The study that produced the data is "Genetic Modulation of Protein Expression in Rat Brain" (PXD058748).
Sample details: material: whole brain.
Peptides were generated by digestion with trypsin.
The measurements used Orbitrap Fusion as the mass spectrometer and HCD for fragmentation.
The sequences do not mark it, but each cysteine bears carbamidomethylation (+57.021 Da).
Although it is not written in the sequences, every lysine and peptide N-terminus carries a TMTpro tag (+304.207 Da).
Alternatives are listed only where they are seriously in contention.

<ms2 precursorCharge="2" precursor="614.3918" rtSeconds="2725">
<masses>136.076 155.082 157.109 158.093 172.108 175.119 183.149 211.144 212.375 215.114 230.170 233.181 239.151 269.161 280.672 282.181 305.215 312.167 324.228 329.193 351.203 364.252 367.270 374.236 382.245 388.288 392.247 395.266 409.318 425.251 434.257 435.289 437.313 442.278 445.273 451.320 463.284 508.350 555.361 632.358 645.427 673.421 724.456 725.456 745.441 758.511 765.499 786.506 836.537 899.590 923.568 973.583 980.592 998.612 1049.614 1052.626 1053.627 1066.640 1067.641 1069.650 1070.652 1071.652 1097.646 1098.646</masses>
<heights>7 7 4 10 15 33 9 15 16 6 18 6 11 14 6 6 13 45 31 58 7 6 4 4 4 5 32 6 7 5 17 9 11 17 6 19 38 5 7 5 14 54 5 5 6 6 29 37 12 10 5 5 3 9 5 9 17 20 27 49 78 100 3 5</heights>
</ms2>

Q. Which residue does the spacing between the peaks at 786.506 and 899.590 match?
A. The distance between the peaks is 113.084, which fits the residue mass of leucine or isoleucine (L/I), 113.084.

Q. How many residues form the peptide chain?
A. Peptide length = 9 residues.

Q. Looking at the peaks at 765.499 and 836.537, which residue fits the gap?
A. Gap: 71.038 | Match: alanine (A) | Residue mass: 71.037

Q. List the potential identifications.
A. SAPLLLPGR
Confidence: near certain, 99%

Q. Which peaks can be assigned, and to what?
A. 329.193 y3, 673.421 b4, 312.167 y3-NH3, 463.284 b2, 786.506 b5, 175.119 y1, 392.247 b1, 324.228 PLL internal, 765.499 y7, 442.278 y4, 645.427 a4, 305.215 intact tag, 836.537 y8, 437.313 PLLL internal, 899.590 b6, 158.093 y1-NH3, 435.289 a2, 555.361 y5, 364.252 a1, 215.114 y2-NH3, 758.511 a5, 445.273 b2-H2O, 395.266 APLL internal, 282.181 APL internal, 425.251 y4-NH3, 157.109 y1-H2O

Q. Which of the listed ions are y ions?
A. y1, y3, y4, y5, y7 and y8.